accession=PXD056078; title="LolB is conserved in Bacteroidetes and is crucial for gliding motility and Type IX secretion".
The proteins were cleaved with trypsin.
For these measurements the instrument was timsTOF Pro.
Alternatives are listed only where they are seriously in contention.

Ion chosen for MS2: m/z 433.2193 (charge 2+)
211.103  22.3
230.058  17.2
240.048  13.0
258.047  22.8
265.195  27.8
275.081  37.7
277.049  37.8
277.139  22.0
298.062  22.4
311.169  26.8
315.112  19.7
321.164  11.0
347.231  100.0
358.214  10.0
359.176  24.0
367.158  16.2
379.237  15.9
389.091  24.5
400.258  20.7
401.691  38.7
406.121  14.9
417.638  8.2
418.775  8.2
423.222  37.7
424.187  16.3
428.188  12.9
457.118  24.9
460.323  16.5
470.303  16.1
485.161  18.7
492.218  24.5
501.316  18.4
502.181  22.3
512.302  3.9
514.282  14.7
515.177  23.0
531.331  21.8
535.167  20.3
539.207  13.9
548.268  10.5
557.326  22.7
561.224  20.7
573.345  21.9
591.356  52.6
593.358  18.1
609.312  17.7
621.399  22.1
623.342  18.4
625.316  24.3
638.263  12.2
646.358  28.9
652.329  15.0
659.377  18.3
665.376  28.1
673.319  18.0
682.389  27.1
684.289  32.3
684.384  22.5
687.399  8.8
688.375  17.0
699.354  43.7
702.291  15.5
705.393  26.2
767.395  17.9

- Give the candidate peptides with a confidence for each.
  C(+57.02)NMLLSK - 90%

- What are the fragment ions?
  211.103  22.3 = unassigned
230.058  17.2 = unassigned
240.048  13.0 = unassigned
258.047  22.8 = unassigned
265.195  27.8 = unassigned
275.081  37.7 = b2
277.049  37.8 = unassigned
277.139  22.0 = unassigned
298.062  22.4 = unassigned
311.169  26.8 = unassigned
315.112  19.7 = unassigned
321.164  11.0 = unassigned
347.231  100.0 = y3
358.214  10.0 = int(MLL)
359.176  24.0 = int(NML)
367.158  16.2 = unassigned
379.237  15.9 = unassigned
389.091  24.5 = b3-NH3
400.258  20.7 = unassigned
401.691  38.7 = unassigned
406.121  14.9 = b3
417.638  8.2 = unassigned
418.775  8.2 = unassigned
423.222  37.7 = unassigned
424.187  16.3 = unassigned
428.188  12.9 = unassigned
457.118  24.9 = unassigned
460.323  16.5 = unassigned
470.303  16.1 = unassigned
485.161  18.7 = unassigned
492.218  24.5 = unassigned
501.316  18.4 = unassigned
502.181  22.3 = b4-NH3
512.302  3.9 = unassigned
514.282  14.7 = unassigned
515.177  23.0 = unassigned
531.331  21.8 = unassigned
535.167  20.3 = unassigned
539.207  13.9 = unassigned
548.268  10.5 = unassigned
557.326  22.7 = unassigned
561.224  20.7 = unassigned
573.345  21.9 = y5-H2O
591.356  52.6 = y5
593.358  18.1 = unassigned
609.312  17.7 = unassigned
621.399  22.1 = unassigned
623.342  18.4 = unassigned
625.316  24.3 = unassigned
638.263  12.2 = unassigned
646.358  28.9 = unassigned
652.329  15.0 = unassigned
659.377  18.3 = unassigned
665.376  28.1 = unassigned
673.319  18.0 = unassigned
682.389  27.1 = unassigned
684.289  32.3 = unassigned
684.384  22.5 = unassigned
687.399  8.8 = y6-H2O
688.375  17.0 = y6-NH3
699.354  43.7 = unassigned
702.291  15.5 = b6-NH3
705.393  26.2 = y6
767.395  17.9 = unassigned

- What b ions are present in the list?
  b2 and b3.